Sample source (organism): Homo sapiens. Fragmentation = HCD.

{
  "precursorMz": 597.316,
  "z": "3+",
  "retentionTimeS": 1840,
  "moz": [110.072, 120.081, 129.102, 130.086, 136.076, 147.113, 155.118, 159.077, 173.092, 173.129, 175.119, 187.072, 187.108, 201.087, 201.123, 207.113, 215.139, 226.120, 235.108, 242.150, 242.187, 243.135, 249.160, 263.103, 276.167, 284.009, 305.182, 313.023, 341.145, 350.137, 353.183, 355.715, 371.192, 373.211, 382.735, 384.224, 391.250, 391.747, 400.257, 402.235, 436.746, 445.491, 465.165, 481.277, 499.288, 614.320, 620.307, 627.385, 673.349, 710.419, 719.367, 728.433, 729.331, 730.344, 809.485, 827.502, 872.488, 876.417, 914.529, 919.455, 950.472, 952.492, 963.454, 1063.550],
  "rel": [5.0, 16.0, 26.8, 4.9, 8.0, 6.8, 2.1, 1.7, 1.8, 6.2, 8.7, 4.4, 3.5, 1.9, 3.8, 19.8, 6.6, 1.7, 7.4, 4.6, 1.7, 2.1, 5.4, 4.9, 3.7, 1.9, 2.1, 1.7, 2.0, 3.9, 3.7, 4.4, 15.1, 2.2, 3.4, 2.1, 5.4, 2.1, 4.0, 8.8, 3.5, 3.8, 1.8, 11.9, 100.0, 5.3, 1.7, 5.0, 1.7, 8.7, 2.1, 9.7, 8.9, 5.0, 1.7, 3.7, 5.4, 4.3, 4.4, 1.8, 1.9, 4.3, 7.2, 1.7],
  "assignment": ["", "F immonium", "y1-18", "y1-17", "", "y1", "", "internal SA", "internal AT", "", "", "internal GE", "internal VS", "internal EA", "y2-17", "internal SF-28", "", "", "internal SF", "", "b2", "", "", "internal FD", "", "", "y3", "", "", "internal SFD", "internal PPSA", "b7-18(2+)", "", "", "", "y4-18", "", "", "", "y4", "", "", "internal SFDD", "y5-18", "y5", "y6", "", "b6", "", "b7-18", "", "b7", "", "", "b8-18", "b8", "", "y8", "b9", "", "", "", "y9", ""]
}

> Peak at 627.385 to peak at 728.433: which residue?
Gap of 101.048 observed, consistent with residue mass 101.048 for threonine (T).

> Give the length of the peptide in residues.
Peptide length = 17 residues.

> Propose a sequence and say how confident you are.
KLKGEATVSFDDPPSAK
Assignment confidence: 99%
Runners-up: none